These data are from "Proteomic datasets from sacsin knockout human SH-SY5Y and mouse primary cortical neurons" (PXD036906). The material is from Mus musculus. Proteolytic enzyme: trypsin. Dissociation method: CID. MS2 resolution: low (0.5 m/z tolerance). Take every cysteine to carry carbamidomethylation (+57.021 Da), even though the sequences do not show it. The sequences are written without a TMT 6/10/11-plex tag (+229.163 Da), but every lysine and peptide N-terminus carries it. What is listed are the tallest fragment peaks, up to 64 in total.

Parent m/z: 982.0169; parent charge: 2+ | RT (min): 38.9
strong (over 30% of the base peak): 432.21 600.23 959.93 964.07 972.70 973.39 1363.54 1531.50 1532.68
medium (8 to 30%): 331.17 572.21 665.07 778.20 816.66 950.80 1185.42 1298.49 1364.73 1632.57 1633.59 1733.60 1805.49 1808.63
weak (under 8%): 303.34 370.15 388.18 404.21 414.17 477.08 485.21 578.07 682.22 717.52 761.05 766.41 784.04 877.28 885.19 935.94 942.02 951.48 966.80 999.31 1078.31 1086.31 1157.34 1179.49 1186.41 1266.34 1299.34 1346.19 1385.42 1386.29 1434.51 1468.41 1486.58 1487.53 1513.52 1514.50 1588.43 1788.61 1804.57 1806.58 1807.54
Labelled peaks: {"477.08": "y(4)", "578.07": "y(5) +T", "665.07": "y(6) +S", "778.20": "y(7) +L", "877.28": "y(8) +V", "964.07": "y(9) +S", "1078.31": "y(10) +N", "1179.49": "y(11) +T", "1266.34": "y(12) +S", "1363.54": "y(13) +P", "682.22": "y(13)++", "1434.51": "y(14) +A", "1531.50": "y(15) +P", "1632.57": "y(16) +T", "816.66": "y(16)++", "331.17": "b(1) +T", "432.21": "b(2) +T", "600.23": "b(4) +PA", "885.19": "b(7) +PST", "999.31": "b(8) +N", "1086.31": "b(9) +S", "1185.42": "b(10) +V", "1298.49": "b(11) +L", "1385.42": "b(12) +S", "1486.58": "b(13) +T", "1788.61": "b(16) +STN", "761.05": "y(7)-NH3", "1513.52": "y(15)-H2O", "1514.50": "y(15)-NH3", "414.17": "b(2)-H2O", "404.21": "a(2)", "572.21": "a(4)", "972.70": "prec-H2O++", "1186.41": "b(10) iso1", "1299.34": "b(11) iso1", "1364.73": "y(13) iso1", "1386.29": "b(12) iso1", "1487.53": "b(13) iso1", "1532.68": "y(15) iso1", "1633.59": "y(16) iso1"}
Top candidate: TTPAPSTNSVLSTSTNR 99%
Molecular formula: C78[13C]4H140N23[15N]O31 | Calculated mass: 1962.0221 Da | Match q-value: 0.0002 | Residues the ladder does not order: S14-N16